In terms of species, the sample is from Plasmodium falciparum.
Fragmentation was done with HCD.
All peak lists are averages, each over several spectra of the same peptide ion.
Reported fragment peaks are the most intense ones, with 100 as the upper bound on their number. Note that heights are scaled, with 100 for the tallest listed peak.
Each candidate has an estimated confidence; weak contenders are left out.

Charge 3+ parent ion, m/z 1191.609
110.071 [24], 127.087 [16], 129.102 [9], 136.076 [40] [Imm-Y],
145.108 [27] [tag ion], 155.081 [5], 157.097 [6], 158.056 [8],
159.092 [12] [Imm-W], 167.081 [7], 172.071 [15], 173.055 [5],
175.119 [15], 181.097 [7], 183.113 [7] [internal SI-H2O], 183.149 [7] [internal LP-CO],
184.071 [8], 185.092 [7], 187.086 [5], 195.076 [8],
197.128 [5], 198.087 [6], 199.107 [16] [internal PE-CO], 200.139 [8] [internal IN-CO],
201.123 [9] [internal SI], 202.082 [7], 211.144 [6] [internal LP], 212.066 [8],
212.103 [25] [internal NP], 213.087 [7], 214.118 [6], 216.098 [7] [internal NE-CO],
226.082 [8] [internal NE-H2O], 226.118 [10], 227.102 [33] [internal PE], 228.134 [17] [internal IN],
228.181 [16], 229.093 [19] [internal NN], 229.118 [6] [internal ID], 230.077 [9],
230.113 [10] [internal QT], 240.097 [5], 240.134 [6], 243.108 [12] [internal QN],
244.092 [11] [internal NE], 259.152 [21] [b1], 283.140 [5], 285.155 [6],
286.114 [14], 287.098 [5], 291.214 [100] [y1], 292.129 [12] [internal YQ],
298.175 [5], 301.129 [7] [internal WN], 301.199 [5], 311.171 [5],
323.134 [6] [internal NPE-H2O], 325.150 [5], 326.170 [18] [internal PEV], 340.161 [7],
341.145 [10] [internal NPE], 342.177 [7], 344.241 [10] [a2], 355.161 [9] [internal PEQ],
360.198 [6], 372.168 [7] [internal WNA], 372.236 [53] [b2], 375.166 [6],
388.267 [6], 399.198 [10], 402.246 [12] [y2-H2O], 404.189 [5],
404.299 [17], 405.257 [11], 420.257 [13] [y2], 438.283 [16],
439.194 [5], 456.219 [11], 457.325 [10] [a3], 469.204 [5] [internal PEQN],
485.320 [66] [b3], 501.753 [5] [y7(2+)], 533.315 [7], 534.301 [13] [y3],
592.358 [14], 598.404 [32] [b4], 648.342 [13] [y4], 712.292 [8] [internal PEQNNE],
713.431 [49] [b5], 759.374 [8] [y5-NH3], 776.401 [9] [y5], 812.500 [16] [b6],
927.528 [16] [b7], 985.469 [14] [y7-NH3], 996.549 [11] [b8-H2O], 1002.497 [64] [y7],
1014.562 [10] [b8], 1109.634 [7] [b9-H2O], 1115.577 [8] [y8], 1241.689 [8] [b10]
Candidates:
- [iTRAQ4plex]-NIIIDVDSINPEVYQTQWNALPEQNNEK[iTRAQ4plex]: 0.99
Modified residues: an iTRAQ 4-plex tag on the N-terminus and an iTRAQ 4-plex tag on K28
Molecular formula: C152[13C]6H246N40[15N]2O52
Matched intensity: 69%
Bonds covered: 16 of 27
Order taken from the database: I9-N10, P11-A20, P22-E23